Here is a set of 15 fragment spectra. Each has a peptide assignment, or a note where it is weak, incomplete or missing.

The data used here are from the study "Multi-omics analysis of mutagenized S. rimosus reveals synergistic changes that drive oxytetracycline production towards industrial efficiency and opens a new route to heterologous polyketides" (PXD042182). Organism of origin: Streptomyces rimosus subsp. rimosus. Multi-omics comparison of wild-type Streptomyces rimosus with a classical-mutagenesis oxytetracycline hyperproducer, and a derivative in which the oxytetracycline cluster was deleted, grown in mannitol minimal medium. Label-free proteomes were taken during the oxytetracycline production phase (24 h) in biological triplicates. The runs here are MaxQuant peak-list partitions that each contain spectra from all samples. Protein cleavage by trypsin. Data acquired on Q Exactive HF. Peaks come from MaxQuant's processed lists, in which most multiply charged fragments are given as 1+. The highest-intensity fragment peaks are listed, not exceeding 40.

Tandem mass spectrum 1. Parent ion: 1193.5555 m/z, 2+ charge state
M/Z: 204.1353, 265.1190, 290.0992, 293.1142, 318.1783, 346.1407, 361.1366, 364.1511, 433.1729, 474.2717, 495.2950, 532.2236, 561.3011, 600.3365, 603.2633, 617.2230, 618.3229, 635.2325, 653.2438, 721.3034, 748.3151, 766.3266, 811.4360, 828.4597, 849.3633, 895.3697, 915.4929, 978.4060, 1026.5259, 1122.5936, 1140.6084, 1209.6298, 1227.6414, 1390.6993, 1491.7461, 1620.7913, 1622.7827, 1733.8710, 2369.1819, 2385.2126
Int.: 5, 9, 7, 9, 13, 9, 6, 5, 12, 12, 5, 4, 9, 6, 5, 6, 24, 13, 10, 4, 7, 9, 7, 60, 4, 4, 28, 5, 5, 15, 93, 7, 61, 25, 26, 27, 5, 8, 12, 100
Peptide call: EYASSDIETYSPQSPLGSGVNGK
Match confidence: almost certain
Alternative assignments: none
Labelled peaks:
- 204.1353: y2
- 265.1190: a2
- 290.0992: int SSD
- 293.1142: b2
- 318.1783: y3
- 346.1407: b3-H2O
- 361.1366: int ASSD
- 364.1511: b3
- 433.1729: b4-H2O
- 474.2717: y5
- 561.3011: y6
- 618.3229: y7
- 635.2325: b6-H2O
- 653.2438: b6
- 748.3151: b7-H2O
- 766.3266: b7
- 811.4360: y9-NH3
- 828.4597: y9
- 895.3697: b8
- 915.4929: y10
- 978.4060: b9-H2O
- 1026.5259: y11-NH3
- 1122.5936: y12-H2O
- 1140.6084: y12
- 1209.6298: y13-H2O
- 1227.6414: y13
- 1390.6993: y14
- 1491.7461: y15
- 1620.7913: y16
- 1733.8710: y17

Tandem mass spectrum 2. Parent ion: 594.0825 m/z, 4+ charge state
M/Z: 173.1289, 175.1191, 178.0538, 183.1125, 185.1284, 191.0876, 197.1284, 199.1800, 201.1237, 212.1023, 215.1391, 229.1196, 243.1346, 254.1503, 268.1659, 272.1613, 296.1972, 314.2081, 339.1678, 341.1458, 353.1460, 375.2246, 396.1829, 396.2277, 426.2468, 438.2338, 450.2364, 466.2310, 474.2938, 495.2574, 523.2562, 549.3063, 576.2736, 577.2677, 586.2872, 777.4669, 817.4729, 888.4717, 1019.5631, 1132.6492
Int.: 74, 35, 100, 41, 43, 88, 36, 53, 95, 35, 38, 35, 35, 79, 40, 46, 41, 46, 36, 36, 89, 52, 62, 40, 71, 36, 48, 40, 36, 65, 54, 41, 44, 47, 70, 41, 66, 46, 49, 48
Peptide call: SALENAASIASLLLTTETLVVEK
Match confidence: highly likely
Alternative assignments: none
Labelled peaks:
- 254.1503: b3-H2O
- 272.1613: b3
- 296.1972: int SLL-H2O
- 314.2081: int SLL
- 375.2246: y3
- 474.2938: y4
- 586.2872: b6
- 817.4729: y7
- 1019.5631: y9
- 1132.6492: y10

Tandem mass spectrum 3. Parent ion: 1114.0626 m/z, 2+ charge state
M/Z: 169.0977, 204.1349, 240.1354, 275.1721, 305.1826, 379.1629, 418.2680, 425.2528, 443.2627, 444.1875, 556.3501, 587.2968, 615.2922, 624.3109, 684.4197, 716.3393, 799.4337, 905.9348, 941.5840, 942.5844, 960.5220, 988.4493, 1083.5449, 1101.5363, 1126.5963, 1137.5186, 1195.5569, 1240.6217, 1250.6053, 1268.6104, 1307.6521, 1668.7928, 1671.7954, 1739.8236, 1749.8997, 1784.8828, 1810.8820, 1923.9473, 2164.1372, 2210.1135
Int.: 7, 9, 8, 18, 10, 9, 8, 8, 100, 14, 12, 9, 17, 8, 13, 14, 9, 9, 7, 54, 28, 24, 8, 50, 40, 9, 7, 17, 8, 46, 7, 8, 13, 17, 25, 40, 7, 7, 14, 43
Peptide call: SGAYVHTSGQLPMVDGALPAAGK
Match confidence: almost certain
Alternative assignments: none
Labelled peaks:
- 169.0977: int PA
- 204.1349: y2
- 240.1354: int PAA
- 275.1721: y3
- 379.1629: b4
- 443.2627: y5
- 556.3501: y6
- 587.2968: a6
- 615.2922: b6
- 716.3393: b7
- 799.4337: y9
- 988.4493: b10
- 1101.5363: b11
- 1126.5963: y12
- 1671.7954: b17
- 1749.8997: y18
- 1784.8828: b18

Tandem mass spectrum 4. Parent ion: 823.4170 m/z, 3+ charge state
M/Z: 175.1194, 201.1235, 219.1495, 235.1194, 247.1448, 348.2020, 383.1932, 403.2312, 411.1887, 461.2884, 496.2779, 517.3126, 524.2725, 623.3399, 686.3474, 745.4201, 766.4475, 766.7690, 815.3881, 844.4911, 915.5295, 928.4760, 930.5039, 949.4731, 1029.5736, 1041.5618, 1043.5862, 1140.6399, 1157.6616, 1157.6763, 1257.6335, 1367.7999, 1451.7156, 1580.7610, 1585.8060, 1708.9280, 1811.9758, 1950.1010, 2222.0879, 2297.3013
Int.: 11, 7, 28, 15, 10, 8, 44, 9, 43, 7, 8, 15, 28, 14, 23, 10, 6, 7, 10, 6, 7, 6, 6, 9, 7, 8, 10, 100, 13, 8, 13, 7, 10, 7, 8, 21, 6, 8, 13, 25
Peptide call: FVTDGLAALEGHTDLIEPADLDR
Match confidence: highly likely
Alternative assignments: none
Labelled peaks:
- 175.1194: y1
- 219.1495: a2
- 247.1448: b2
- 403.2312: y3
- 686.3474: y6
- 815.3881: y7
- 928.4760: y8
- 1041.5618: y9
- 1257.6335: y11
- 1451.7156: y13
- 1580.7610: y14
- 2222.0879: y21

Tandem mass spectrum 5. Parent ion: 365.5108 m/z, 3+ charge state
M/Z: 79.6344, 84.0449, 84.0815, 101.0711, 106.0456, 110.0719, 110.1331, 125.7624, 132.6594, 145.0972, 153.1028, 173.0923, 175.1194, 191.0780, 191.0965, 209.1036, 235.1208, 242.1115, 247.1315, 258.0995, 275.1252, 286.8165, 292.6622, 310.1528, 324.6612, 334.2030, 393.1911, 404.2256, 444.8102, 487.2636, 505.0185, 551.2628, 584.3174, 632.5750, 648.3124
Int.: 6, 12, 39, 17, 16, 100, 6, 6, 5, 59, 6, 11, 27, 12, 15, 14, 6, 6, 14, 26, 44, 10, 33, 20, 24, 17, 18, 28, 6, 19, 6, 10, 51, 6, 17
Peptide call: TAHHPM[+15.9949]GTAR
Match confidence: almost certain
Alternative assignments: none
Labelled peaks:
- 110.0719: imm H
- 145.0972: a2
- 173.0923: b2
- 175.1194: y1
- 209.1036: int AH
- 235.1208: int HP
- 247.1315: int HH-CO
- 275.1252: int HH
- 292.6622: y6-CH4SO^2
- 310.1528: b3
- 324.6612: y6^2
- 393.1911: y7^2
- 404.2256: y4
- 487.2636: y5-CH4SO
- 551.2628: y5
- 584.3174: y6-CH4SO
- 648.3124: y6

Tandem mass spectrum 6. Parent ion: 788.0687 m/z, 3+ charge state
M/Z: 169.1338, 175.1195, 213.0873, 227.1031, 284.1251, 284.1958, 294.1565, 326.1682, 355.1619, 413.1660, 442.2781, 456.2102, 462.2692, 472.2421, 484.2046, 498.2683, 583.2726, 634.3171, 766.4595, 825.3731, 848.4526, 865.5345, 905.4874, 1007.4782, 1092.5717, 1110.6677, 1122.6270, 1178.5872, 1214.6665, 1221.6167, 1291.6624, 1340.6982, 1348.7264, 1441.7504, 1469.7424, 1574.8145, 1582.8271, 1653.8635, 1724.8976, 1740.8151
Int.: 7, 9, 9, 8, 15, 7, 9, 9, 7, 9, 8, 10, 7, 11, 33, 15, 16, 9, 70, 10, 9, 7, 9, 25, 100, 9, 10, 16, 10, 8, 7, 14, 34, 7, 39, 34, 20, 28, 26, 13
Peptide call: GVHVEDDDLHGTDALGTSLVLAK
Match confidence: about even
Alternative assignments: none
Labelled peaks:
- 294.1565: b3
- 442.2781: y9-H2O^2
- 1007.4782: b20-H2O^2

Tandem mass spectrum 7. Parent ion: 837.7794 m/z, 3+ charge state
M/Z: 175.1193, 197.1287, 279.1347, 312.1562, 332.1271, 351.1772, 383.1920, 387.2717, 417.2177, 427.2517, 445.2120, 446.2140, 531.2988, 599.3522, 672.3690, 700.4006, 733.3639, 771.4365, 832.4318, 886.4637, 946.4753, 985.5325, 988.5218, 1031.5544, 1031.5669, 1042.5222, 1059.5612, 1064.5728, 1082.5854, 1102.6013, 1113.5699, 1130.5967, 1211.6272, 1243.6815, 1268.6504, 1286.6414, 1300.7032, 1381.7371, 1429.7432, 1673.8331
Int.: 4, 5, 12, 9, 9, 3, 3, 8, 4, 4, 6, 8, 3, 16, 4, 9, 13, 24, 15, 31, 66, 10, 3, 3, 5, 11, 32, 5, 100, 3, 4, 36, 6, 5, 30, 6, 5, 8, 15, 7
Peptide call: AAAHPDGLVNLALGEPVDATPDVLR
Match confidence: almost certain
Alternative assignments: none
Labelled peaks:
- 175.1193: y1
- 197.1287: int PV
- 312.1562: int PVD
- 351.1772: b4
- 383.1920: int PDGL
- 387.2717: y3
- 599.3522: y5
- 700.4006: y6
- 733.3639: b8
- 771.4365: y7
- 832.4318: b9
- 886.4637: y8
- 946.4753: b10
- 985.5325: y9
- 1031.5669: a11
- 1059.5612: b11
- 1064.5728: y10-H2O
- 1082.5854: y10
- 1102.6013: a12
- 1113.5699: b12-NH3
- 1130.5967: b12
- 1211.6272: y11
- 1243.6815: b13
- 1268.6504: y12
- 1300.7032: b14
- 1381.7371: y13
- 1429.7432: b15

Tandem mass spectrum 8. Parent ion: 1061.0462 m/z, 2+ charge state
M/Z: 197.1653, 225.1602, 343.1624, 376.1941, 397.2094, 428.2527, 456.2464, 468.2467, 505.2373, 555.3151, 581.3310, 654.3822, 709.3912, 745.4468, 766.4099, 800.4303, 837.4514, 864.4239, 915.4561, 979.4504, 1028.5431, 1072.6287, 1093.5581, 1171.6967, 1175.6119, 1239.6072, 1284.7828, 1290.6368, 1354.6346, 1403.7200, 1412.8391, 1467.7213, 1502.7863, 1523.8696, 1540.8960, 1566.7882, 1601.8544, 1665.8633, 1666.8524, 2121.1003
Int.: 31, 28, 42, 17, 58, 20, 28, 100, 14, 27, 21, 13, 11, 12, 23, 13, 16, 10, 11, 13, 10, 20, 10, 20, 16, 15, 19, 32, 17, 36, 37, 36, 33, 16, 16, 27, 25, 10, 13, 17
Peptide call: DLGGIVVIDFIDM[+15.9949]VLESNR
Match confidence: almost certain
Alternative assignments: none
Labelled peaks:
- 343.1624: b4
- 376.1941: y3
- 428.2527: a5
- 456.2464: b5
- 505.2373: y4
- 555.3151: b6
- 654.3822: b7
- 800.4303: y7-CH4SO
- 864.4239: y7
- 915.4561: y8-CH4SO
- 979.4504: y8
- 1028.5431: y9-CH4SO
- 1175.6119: y10-CH4SO
- 1239.6072: y10
- 1290.6368: y11-CH4SO
- 1354.6346: y11
- 1403.7200: y12-CH4SO
- 1467.7213: y12
- 1502.7863: y13-CH4SO
- 1566.7882: y13
- 1601.8544: y14-CH4SO
- 1665.8633: y14
- 1666.8524: y14+i
- 2121.1003: precursor

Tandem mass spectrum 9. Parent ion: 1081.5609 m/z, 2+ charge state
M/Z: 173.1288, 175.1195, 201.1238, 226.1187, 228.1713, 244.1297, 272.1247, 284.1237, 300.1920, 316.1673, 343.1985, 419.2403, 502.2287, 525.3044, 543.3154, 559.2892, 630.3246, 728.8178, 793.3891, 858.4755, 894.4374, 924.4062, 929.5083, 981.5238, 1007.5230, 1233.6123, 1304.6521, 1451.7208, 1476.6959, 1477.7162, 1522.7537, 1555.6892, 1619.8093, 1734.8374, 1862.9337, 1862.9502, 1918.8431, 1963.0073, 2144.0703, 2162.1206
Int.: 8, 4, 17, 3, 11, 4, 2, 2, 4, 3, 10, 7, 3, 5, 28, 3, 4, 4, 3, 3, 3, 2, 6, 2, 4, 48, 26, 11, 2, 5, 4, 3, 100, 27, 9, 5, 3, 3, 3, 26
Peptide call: TVVKDPAFAPELTGSTEPFR
Match confidence: almost certain
Alternative assignments: none
Labelled peaks:
- 173.1288: a2
- 175.1195: y1
- 201.1238: b2
- 228.1713: int VK
- 244.1297: int KD
- 284.1237: int DPA
- 300.1920: b3
- 316.1673: int PAF
- 343.1985: int VKD
- 419.2403: y3
- 525.3044: b5-H2O
- 543.3154: b5
- 793.3891: y7
- 858.4755: b8
- 894.4374: y8
- 929.5083: b9
- 1007.5230: y9
- 1233.6123: y11
- 1304.6521: y12
- 1451.7208: y13
- 1522.7537: y14
- 1619.8093: y15
- 1734.8374: y16
- 1862.9337: y17
- 2162.1206: precursor

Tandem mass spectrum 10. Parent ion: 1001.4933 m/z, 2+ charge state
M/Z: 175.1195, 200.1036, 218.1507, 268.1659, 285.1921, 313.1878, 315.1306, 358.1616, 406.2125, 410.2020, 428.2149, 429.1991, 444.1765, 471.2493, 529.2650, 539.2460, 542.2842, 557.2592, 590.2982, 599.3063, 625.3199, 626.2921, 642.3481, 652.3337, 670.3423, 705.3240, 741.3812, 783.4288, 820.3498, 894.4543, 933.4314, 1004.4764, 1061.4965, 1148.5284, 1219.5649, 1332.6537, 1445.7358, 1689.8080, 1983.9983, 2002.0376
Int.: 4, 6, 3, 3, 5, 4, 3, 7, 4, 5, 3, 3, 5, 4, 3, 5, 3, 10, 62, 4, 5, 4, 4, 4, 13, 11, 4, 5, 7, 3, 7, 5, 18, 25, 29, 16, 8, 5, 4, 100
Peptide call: AGAIDELLASGALDDPSGMAK
Match confidence: almost certain
Alternative assignments: none
Labelled peaks:
- 200.1036: b3
- 218.1507: y2
- 285.1921: a4
- 313.1878: b4
- 358.1616: int IDE
- 406.2125: y4
- 410.2020: b5-H2O
- 428.2149: b5
- 429.1991: int AIDE
- 471.2493: int IDEL
- 529.2650: a6
- 539.2460: b6-H2O
- 557.2592: b6
- 590.2982: y6
- 642.3481: a7
- 652.3337: b7-H2O
- 670.3423: b7
- 705.3240: y7
- 783.4288: b8
- 820.3498: y8
- 933.4314: y9
- 1004.4764: y10
- 1061.4965: y11
- 1148.5284: y12
- 1219.5649: y13
- 1332.6537: y14
- 1445.7358: y15
- 1689.8080: y17

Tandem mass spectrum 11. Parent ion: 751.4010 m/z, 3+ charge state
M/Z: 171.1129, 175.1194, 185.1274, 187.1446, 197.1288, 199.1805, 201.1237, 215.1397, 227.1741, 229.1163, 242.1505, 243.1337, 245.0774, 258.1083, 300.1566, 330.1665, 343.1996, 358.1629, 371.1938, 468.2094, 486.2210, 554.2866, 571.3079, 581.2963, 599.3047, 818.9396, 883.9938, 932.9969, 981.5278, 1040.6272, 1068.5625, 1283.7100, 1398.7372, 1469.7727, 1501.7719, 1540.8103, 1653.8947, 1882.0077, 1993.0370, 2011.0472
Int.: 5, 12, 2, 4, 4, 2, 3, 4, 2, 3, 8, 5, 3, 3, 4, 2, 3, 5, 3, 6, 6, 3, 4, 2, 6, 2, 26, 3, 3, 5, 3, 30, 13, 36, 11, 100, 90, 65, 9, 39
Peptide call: no reliable match

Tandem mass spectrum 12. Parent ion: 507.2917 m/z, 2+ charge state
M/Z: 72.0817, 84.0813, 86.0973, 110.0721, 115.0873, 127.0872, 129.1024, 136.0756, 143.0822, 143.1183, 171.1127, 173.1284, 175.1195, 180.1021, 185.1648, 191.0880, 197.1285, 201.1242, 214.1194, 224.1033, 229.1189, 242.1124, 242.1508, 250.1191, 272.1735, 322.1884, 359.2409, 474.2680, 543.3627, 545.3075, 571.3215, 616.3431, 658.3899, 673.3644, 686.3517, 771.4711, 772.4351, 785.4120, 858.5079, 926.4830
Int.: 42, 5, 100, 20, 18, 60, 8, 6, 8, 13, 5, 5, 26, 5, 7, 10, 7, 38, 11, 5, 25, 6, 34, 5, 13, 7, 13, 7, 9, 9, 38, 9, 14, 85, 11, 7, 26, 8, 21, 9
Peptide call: AGLVGAADLAR
Match confidence: almost certain
Alternative assignments: none
Labelled peaks:
- 72.0817: imm V
- 86.0973: imm L/I
- 115.0873: int AA-CO
- 143.0822: int AA
- 143.1183: int GL-CO
- 171.1127: int GL
- 175.1195: y1
- 201.1242: int DL-CO
- 229.1189: int DL
- 242.1508: b3
- 359.2409: y3
- 474.2680: y4
- 545.3075: y5
- 616.3431: y6
- 673.3644: y7
- 772.4351: y8

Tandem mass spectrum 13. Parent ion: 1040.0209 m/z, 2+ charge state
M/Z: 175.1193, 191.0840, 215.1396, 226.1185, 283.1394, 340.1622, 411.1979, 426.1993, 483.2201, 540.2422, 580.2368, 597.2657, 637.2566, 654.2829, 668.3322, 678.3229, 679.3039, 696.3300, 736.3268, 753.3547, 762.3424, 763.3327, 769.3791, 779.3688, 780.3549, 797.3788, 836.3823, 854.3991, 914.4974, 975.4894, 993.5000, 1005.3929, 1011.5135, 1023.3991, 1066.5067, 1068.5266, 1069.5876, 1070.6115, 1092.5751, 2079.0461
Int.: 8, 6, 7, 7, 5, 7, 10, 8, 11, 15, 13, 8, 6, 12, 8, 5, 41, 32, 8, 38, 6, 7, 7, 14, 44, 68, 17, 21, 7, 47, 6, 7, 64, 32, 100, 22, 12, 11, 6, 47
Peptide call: unassigned

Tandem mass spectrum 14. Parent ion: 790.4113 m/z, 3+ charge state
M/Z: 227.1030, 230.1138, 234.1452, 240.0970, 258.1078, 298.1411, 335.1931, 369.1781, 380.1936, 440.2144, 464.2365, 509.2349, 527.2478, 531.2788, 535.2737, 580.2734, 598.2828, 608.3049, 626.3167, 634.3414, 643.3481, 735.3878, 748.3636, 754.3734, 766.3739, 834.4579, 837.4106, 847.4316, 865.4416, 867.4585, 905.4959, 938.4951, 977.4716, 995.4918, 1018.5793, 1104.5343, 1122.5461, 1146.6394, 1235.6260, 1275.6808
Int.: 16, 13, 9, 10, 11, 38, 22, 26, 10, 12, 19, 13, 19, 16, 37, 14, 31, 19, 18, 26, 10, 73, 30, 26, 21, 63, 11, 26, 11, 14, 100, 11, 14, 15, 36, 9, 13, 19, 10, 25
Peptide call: unassigned

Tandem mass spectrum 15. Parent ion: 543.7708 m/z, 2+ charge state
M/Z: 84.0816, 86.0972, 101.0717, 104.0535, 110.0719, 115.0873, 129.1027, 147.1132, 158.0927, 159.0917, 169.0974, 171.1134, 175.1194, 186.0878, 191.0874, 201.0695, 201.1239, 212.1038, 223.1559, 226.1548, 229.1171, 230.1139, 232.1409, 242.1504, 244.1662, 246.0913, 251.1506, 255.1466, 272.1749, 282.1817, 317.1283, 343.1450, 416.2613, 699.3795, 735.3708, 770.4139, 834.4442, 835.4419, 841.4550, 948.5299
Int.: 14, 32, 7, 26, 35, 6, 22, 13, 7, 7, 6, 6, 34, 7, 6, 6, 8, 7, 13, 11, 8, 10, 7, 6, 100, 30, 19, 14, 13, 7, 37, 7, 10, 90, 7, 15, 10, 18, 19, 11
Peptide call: unidentified